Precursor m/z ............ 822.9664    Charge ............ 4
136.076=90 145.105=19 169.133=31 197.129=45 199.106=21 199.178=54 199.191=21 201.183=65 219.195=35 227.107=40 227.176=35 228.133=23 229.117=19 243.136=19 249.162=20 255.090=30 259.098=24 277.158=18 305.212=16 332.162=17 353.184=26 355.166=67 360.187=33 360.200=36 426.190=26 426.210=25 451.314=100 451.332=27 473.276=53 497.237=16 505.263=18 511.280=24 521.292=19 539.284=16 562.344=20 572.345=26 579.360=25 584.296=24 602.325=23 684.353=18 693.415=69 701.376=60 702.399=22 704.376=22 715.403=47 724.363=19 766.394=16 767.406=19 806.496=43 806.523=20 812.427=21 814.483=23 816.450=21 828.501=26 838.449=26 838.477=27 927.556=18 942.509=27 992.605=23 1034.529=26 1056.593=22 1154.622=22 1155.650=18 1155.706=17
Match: LLEPVYLVEIQAPEQALGGIYSVLNQK[iTRAQ8plex] (90%)
Modifications: an iTRAQ 8-plex tag on K27; Calculated monoisotopic mass: 3287.8324 Da; Precursor mass error: +1.2 ppm; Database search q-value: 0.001; Neutral mass: 3287.836 Da; Order taken from the database: E3-Y6, I10-I20, S22-V23, N25-Q26
Ions assigned: 136.076 imm. Y, 199.178 a2, 227.176 b2, 228.133 internal LGG, 305.212 cleaved tag, 451.314 y1, 473.276 internal PVYL, 505.263 internal YLVE, 539.284 internal PEQAL, 562.344 y2-NH3, 572.345 internal PVYLV, 693.415 y3, 715.403 b6, 806.496 y4, 828.501 b7, 927.556 b8, 992.605 y6, 1056.593 b9, 1155.650 y7

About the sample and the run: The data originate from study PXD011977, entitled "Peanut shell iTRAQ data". Taxon: Arachis hypogaea. Experimental condition: run type: fraction series; material: shell; extract: high-pH reversed-phase peptide fraction; itraq channels: mixed treatment conditions. The proteins underwent trypsin digestion. Measured on TripleTOF 5600.